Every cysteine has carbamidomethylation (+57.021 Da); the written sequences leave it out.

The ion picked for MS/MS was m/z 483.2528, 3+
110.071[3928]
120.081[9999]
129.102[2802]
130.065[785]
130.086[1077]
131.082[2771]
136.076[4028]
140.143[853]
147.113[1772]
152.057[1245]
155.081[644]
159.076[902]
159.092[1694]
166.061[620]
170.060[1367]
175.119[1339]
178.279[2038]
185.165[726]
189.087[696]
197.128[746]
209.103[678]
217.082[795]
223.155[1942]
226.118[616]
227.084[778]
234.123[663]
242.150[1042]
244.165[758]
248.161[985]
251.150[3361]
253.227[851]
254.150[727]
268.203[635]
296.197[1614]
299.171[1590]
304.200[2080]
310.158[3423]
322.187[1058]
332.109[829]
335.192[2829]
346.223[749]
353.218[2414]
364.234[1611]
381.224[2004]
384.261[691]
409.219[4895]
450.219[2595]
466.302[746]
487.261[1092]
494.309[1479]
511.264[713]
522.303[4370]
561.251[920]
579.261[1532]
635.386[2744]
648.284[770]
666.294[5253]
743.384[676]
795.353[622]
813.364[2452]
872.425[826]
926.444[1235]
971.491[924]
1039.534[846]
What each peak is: 147.113 is y1, 248.161 is y2, 335.192 is y3, 450.219 is y4, 579.261 is y5, 666.294 is y6, 813.364 is y7, 926.444 is y8, 1039.534 is y9, 159.076 is b2, 409.219 is b4, 522.303 is b5, 635.386 is b6, 129.102 is y1-18, 130.086 is y1-17, 561.251 is y5-18, 648.284 is y6-18, 795.353 is y7-18, 511.264 is y9-18^2, 254.150 is b3-18, 131.082 is a2, 244.165 is a3, 381.224 is a4, 494.309 is a5, 189.087 is int. ST, 217.082 is int. SE, 223.155 is int. LH-28, 251.150 is int. LH, 322.187 is int. ALH, 332.109 is int. SED, 364.234 is int. LHI, 110.071 is Imm-H, 120.081 is Imm-F
Proposed peptides:
1) SALHILFSEDSTK (0.99)
Formula: C64H102N16O22
Calculated mass: 1446.7355 Da
Explained intensity: 65%
Species: Mus musculus
Precursor neutral mass: 1446.737 Da
Order not fixed by the main ion series: S1-A2, L3-H4

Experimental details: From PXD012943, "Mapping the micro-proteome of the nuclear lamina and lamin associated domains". Source species: Mus musculus. Cleavage enzyme: trypsin. The measurements used LTQ Orbitrap as the mass spectrometer and HCD for fragmentation.